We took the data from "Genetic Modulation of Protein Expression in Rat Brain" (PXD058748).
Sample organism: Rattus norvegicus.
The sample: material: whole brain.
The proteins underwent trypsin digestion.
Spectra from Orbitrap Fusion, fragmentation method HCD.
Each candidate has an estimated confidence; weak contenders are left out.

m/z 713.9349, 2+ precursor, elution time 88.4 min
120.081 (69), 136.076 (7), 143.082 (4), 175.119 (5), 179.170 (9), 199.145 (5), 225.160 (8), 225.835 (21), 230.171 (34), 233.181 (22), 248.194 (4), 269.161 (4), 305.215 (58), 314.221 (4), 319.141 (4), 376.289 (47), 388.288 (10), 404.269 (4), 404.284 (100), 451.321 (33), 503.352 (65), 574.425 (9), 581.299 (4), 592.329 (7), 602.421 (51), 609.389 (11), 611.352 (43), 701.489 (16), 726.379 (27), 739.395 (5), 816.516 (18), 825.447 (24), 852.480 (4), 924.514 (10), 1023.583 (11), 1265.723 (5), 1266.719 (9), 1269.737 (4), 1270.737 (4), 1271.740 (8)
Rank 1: (tmtpro)-VVVVDC(cam)K(tmtpro) [99%]
Modified residues: a TMTpro tag on the N-terminus, carbamidomethylation on C6 and a TMTpro tag on K7; Error: +2.9 ppm; Matched intensity: 66%; Bond coverage: 6 of 6; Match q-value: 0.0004; Residues the ladder does not order: none
Ion assignments: 451.321 [y1] | 611.352 [y2] | 726.379 [y3] | 825.447 [y4] | 924.514 [y5] | 1023.583 [y6] | 404.284 [b1] | 503.352 [b2] | 602.421 [b3] | 701.489 [b4] | 816.516 [b5] | 376.289 [a1] | 574.425 [a3] | 199.145 [int. VV] | 305.215 [tag ion]